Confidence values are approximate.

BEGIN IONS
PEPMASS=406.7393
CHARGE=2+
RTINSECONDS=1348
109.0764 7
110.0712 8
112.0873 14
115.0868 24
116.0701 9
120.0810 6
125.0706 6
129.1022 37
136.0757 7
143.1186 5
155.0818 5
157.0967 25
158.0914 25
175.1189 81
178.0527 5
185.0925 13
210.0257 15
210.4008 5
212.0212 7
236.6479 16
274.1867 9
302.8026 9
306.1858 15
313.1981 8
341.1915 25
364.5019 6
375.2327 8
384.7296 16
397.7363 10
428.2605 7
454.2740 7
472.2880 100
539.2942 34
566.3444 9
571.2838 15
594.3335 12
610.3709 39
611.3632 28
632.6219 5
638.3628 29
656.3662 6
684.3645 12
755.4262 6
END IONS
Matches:
1) [Formyl]-GVRPTVR (confidence 85%)
PTMs: formylation on the N-terminus
Molecular formula: C34H61N13O10
Monoisotopic mass: 811.4664 Da
Explained intensity: 66%
Cleavages seen: 5 of 6
Neutral mass: 811.464 Da
Order not shown by the fragments: G1-V2
Ion assignments:
472.2880  y4
175.1189  y1
610.3709  a6
539.2942  b5
638.3628  b6
611.3632  y5-NH3
157.0967  a2
341.1915  b3
158.0914  y1-NH3
236.6479  y4(2+)
306.1858  y5-NH3(2+)
112.0873  imm R-NH3
185.0925  b2
397.7363  p-H2O(2+)
274.1867  y2
313.1981  a3
375.2327  y3
454.2740  y4-H2O

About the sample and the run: The digesting enzyme was trypsin.